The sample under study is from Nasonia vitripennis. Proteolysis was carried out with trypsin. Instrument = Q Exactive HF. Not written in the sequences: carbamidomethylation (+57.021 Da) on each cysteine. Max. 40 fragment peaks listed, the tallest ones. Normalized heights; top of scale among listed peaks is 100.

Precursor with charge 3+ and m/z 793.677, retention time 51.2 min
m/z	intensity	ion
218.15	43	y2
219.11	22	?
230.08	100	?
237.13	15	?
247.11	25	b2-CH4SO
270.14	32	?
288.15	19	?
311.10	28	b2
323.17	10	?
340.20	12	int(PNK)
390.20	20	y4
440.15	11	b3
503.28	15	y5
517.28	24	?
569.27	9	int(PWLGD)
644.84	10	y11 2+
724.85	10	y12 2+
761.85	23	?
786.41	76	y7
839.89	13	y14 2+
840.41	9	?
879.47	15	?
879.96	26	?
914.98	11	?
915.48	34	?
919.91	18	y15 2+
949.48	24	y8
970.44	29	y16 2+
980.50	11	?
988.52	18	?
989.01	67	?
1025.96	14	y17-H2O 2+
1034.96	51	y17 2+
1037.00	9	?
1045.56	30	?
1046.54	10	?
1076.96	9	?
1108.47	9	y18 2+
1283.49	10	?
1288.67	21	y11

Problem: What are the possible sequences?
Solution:
  YM(ox)ETCTECPNKYPWLGDAK, probability 99%

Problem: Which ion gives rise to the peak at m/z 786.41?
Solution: Peak m/z 786.41 -> y7: the last 7 residues (PWLGDAK), charge 1+.

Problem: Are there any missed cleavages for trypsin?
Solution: 1, on the C-terminal side of K11.

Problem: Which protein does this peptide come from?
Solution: Chitin-binding type-2 domain-containing protein (100123586, A0A7M7G9E5), residues 457 to 475.

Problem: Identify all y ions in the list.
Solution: y2, y4, y5, y7, y8, y11, y12, y14, y15, y16, y17 and y18.